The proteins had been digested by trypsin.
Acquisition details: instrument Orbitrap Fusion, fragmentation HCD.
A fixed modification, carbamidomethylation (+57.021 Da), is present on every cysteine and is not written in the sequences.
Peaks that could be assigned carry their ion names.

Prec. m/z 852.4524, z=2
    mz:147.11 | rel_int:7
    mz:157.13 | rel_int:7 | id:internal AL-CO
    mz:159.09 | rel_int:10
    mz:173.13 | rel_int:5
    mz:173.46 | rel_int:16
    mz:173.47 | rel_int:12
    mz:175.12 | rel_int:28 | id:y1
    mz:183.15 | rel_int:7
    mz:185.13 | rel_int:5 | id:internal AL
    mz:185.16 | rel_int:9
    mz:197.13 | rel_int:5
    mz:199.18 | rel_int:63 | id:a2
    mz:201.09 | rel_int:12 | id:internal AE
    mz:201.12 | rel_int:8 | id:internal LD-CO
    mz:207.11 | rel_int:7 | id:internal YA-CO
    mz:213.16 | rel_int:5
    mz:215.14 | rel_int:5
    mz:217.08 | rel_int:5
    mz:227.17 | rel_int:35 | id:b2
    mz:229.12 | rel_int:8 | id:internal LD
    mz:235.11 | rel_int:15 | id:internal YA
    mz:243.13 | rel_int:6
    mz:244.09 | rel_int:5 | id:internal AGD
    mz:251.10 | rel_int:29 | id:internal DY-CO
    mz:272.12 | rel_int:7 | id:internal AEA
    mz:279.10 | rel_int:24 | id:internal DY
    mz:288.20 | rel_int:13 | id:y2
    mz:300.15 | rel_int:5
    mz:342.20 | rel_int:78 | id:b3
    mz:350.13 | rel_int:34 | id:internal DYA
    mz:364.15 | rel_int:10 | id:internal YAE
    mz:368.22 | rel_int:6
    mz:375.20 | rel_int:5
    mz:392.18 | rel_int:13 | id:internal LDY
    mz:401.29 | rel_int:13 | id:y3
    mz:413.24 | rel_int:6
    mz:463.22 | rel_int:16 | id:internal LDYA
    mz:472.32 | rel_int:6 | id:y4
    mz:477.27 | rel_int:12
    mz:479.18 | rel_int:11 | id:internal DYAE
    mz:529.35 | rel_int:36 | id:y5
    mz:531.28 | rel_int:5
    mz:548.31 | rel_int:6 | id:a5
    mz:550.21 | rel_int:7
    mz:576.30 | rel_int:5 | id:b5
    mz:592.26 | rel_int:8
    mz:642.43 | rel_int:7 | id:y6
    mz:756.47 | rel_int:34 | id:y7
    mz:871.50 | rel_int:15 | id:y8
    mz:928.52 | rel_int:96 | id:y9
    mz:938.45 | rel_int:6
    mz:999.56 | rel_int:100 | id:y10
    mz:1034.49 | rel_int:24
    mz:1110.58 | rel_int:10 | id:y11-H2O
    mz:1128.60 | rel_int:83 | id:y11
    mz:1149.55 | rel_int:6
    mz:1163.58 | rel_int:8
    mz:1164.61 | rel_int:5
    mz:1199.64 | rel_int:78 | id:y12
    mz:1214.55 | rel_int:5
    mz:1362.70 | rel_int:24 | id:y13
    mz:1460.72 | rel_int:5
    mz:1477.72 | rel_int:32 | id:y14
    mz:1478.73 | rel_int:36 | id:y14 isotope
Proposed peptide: ILDYAEAGDNIGALLR (0.50); alternatively LLDYAEAGDNIGALLR (0.50)
Precursor neutral mass: 1702.890 Da